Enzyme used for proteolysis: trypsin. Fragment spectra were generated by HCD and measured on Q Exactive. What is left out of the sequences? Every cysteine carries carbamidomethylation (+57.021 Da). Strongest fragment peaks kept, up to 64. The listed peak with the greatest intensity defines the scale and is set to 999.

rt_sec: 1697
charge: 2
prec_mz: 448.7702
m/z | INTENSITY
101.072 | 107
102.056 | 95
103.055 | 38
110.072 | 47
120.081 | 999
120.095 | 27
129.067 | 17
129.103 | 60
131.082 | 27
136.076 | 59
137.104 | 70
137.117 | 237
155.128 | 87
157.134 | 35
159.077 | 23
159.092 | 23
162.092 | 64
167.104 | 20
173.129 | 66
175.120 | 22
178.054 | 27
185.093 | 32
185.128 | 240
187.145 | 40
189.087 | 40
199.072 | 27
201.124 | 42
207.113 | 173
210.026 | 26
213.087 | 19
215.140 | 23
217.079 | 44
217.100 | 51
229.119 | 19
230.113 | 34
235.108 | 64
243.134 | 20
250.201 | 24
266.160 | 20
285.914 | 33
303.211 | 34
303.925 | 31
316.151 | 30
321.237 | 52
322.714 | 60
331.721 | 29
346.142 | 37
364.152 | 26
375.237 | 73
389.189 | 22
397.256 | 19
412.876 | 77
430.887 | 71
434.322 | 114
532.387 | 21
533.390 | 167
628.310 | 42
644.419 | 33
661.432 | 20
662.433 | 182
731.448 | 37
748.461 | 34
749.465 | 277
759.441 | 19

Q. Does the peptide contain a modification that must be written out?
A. Yes, the peptide carries a heavy SILAC label on K6 and a heavy SILAC label on R7.

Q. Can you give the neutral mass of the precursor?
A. 895.526 Da, which is the difference m/z − 1.00728 multiplied by 2.

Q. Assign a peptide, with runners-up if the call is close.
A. FSEVLK[Label:13C(6)15N(2)]R[Label:13C(6)15N(4)] (high)

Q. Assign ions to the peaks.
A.
- immonium F, 120.081
- y(6), 749.465
- y(1), 185.128
- y(5), 662.433
- a(2), 207.113
- y(4), 533.390
- y(3), 434.322
- immonium E, 102.056
- y(6)²⁺, 375.237
- b(2), 235.108
- y(5)-H2O²⁺, 322.714
- y(2), 321.237
- b(2)-H2O, 217.100
- EV-CO internal, 201.124
- y(6)-H2O, 731.448
- b(3)-H2O, 346.142
- y(5)-H2O, 644.419
- SEV internal, 316.151
- y(5)²⁺, 331.721
- b(3), 364.152
- LK[Label:13C(6)15N(2)] internal, 250.201
- EV internal, 229.119

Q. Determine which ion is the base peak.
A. The signal at m/z 120.081 is annotated immonium F: the immonium ion of phenylalanine.